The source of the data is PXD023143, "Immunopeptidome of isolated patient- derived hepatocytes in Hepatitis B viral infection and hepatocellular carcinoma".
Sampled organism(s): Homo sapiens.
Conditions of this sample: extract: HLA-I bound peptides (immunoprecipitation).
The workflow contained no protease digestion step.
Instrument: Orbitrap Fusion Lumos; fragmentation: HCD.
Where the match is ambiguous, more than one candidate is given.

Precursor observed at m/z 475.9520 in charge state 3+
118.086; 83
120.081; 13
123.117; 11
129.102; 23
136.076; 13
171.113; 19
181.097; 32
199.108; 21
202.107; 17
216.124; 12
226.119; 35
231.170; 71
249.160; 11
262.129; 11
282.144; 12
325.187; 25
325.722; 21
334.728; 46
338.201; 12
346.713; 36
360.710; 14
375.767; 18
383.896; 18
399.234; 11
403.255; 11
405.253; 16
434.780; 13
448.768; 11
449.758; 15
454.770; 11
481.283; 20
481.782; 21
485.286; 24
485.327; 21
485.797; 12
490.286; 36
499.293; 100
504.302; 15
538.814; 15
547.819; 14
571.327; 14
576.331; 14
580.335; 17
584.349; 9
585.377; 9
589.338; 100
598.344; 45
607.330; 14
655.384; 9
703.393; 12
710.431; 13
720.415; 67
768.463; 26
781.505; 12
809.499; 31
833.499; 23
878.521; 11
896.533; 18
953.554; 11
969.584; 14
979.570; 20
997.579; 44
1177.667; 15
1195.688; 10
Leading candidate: TRKVPQVSTPTLV [confident, 99%]
PTMs: none; Chemical formula: C63H112N18O19; Explained intensity: 57%; Source protein: Albumin (ALB, P02769); Protein positions: 435-447; Protein's organism: Bos taurus; Measured neutral mass: 1424.834 Da
Marked peaks:
118.086	y1
171.113	internal TP-CO
181.097	internal TP-H2O
199.108	internal TP
226.119	internal PQ
231.170	y2
325.187	internal VPQ
346.713	b6-H2O 2+
405.253	b7 2+
448.768	b8 2+
490.286	b9-H2O 2+
499.293	b9 2+
538.814	b10-H2O 2+
547.819	b10 2+
576.331	y11-NH3 2+
589.338	b11-H2O 2+
598.344	b11 2+
710.431	b6
781.505	a7
809.499	b7
878.521	b8-H2O
896.533	b8
969.584	a9
979.570	b9-H2O
997.579	b9
1177.667	b11-H2O
1195.688	b11